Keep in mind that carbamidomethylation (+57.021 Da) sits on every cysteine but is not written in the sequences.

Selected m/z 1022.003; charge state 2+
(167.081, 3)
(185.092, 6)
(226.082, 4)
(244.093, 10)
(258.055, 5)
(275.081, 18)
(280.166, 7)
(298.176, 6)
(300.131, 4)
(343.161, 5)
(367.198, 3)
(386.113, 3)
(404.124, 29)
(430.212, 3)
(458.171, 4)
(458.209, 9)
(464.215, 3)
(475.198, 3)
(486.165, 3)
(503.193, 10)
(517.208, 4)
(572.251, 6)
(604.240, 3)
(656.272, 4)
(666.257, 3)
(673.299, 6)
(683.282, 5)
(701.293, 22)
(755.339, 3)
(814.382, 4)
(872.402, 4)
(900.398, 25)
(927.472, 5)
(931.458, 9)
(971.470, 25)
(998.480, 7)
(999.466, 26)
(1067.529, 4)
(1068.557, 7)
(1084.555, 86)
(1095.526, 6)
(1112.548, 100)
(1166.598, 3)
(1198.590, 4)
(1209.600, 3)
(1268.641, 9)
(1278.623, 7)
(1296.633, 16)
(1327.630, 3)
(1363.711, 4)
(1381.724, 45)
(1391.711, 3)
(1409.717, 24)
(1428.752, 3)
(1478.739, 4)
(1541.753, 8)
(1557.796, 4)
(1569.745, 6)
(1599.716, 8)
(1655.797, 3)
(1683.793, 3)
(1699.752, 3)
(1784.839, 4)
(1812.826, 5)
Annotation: [(931.458, "y8"), (1428.752, "y12"), (1557.796, "y13"), (300.131, "b3"), (900.398, "b7"), (999.466, "b8"), (1112.548, "b9"), (1209.600, "b10"), (1296.633, "b11"), (1409.717, "b12"), (1569.745, "b13"), (1683.793, "b14"), (1812.826, "b15"), (1095.526, "b9-NH3"), (1278.623, "b11-H2O"), (1391.711, "b12-H2O"), (872.402, "a7"), (971.470, "a8"), (1084.555, "a9"), (1268.641, "a11"), (1381.724, "a12"), (1541.753, "a13"), (1655.797, "a14"), (1784.839, "a15"), (280.166, "internal LPS-H2O"), (298.176, "internal LPS"), (343.161, "internal NEV"), (386.113, "internal CNE-H2O"), (404.124, "internal CNE"), (458.209, "internal PSIC"), (475.198, "internal SICN"), (503.193, "internal CNEV"), (517.208, "internal ICNE"), (572.251, "internal PSICN"), (701.293, "internal PSICNE")]
Best hit: GQNWEERVLPSICNEVL [99%]
Monoisotopic mass: 2041.9891 Da
Explained intensity: 79%
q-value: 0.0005
Protein match: Mitochondrial prohibitin complex protein 2 (phb-2, P50093)
Observed mass: 2041.991 Da

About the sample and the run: The sample derives from Caenorhabditis elegans. Proteins were subjected to digestion with chymotrypsin.